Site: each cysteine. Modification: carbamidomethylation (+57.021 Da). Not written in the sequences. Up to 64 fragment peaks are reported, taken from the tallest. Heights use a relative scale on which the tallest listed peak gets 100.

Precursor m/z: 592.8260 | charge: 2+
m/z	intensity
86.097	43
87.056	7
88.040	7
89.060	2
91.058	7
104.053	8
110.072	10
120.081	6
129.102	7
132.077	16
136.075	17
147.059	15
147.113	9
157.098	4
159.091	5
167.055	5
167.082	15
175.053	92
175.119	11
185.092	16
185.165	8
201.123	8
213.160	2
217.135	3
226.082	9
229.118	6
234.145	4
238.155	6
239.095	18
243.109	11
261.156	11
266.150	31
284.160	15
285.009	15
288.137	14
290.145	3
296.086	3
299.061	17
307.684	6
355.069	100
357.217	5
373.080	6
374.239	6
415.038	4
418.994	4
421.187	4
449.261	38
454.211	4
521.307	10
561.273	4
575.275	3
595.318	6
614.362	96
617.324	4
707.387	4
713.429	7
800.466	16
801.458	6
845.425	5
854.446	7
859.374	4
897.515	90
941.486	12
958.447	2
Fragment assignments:
ion	m/z
y1 +R	175.119
y6	614.362
y6^2+	307.684
y7 +V	713.429
y7^2+	357.217
y8 +S	800.466
y9 +P	897.515
y9^2+	449.261
b1 +(carb)-M	175.053
b2 +L	288.137
b4-H2O	454.211
a1	147.059
int. PS-CO	157.098
int. PS-H2O	167.082
int. PS	185.092
int. PSV-H2O	266.150
int. PSV	284.160
Imm-L/I	86.097
Imm-M	104.053
Call: (carb)-MLPSVPATAVR
Estimated confidence: firm
Lower-ranked matches: none
Formula: C51H89N15O15S | Calculated mass: 1183.6383 Da | Error: -0.7 ppm | Explained intensity: 56% | Protein's organism: Homo sapiens | Observed mass: 1183.637 Da

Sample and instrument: The sample under study is from Homo sapiens. Protein cleavage by trypsin. Which fragmentation method? HCD.